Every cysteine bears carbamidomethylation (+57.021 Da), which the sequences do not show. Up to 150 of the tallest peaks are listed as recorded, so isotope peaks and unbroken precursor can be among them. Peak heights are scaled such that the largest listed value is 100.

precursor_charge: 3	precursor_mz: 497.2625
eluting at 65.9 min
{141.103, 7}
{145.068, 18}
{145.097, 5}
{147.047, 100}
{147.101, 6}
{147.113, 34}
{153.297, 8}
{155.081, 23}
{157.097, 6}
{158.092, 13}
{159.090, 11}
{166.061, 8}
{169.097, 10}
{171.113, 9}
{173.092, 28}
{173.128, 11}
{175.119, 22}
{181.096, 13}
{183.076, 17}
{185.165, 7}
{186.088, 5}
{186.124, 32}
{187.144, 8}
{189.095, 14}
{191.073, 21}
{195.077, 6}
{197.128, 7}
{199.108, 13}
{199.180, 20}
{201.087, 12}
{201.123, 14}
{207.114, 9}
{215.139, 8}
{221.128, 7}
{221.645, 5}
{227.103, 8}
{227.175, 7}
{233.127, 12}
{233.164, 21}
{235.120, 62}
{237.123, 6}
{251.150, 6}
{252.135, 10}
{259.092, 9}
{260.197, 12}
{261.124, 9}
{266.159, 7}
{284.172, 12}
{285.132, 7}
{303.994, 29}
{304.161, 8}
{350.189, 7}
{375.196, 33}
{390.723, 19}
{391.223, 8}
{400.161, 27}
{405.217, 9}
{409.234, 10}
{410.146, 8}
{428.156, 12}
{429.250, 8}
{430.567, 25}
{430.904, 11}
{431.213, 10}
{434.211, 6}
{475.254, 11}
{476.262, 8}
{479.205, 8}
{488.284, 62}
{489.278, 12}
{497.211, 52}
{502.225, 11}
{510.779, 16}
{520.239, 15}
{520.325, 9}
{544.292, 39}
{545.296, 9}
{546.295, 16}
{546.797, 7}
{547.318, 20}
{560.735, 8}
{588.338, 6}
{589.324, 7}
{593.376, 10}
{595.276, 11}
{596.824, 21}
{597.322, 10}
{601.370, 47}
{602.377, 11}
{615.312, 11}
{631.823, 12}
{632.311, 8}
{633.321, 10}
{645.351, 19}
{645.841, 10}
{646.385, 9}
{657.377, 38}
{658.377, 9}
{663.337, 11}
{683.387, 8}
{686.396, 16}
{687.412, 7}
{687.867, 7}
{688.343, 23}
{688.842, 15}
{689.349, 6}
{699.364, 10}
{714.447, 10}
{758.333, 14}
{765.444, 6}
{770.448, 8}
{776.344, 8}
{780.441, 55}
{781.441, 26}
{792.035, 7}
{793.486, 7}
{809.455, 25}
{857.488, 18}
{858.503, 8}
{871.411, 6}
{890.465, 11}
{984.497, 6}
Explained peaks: y1+ (147.113), y2+ (284.172), y3+ (431.213), y4+ (544.292), y5+ (657.377), y7+ (857.488), y7++ (429.250), y8++ (510.779), y9++ (546.295), y10++ (596.824), y11++ (645.351), y11+++ (430.567), b2+ (201.087), y2-H2O+ (266.159), y5-CH4SO+ (593.376), b2-H2O+ (183.076), b12-H2O++ (663.337), a2+ (173.092), y11+++ iso1 (430.904), y4+ iso1 (545.296), y9++ iso1 (546.797), y10++ iso1 (597.322), y5+ iso1 (658.377)
Peptide matches:
1. EAPTAYSLLIM(ox)HK - 99%
PTMs: oxidation on M11; Molecular formula: C67H108N16O20S; Error: +0.7 ppm; Matched intensity: 21%; Bonds covered: 10 of 12; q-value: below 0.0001

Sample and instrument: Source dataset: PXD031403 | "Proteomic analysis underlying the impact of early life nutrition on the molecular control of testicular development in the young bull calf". Sample from Bos taurus. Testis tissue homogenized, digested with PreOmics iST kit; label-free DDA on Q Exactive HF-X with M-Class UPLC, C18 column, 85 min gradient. Conditions of this sample: material: testes parenchyma. Proteolytic enzyme: trypsin. Method used for fragmentation: HCD.